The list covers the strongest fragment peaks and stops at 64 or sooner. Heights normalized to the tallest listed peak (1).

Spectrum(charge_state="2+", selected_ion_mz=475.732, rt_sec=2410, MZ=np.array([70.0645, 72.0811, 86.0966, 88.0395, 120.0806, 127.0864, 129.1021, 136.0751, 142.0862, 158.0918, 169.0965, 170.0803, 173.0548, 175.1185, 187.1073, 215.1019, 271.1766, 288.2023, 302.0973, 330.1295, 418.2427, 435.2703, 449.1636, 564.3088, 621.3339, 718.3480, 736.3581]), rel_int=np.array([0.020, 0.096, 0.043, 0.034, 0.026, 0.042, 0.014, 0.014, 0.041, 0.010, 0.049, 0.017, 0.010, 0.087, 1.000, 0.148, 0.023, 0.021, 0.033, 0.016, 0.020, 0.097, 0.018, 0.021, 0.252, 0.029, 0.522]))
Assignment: DVDGEFLR (0.99)
Modifications: none
Calculated mass: 949.4505 Da
Backbone bonds with an ion: 6 of 7
Protein: Peptidase C15, pyroglutamyl peptidase I-like protein (SMACR_05193, A0A8S8ZQV3)
Peak assignments: y1 (175.1185), y2 (288.2023), y3 (435.2703), y4 (564.3088), y5 (621.3339), y6 (736.3581), b2 (215.1019), b3 (330.1295), y1-17 (158.0918), y2-17 (271.1766), y3-17 (418.2427), y6-18 (718.3480), a1 (88.0395), a2 (187.1073), internal DG (173.0548), internal DGE (302.0973), internal DGEF (449.1636), imm(V) (72.0811), imm(L/I) (86.0966), imm(F) (120.0806)

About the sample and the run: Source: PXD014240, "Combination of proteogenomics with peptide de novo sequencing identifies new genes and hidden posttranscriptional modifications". The sample was sourced from Sordaria macrospora. Conditions of this sample: strain: R19027 (wild type); genotype: wild type; genome: PRJNA391581; material: mycelium; time: 7 days; medium: BMM liquid medium; method: trypsin digestion, pH 8. Enzyme: trypsin.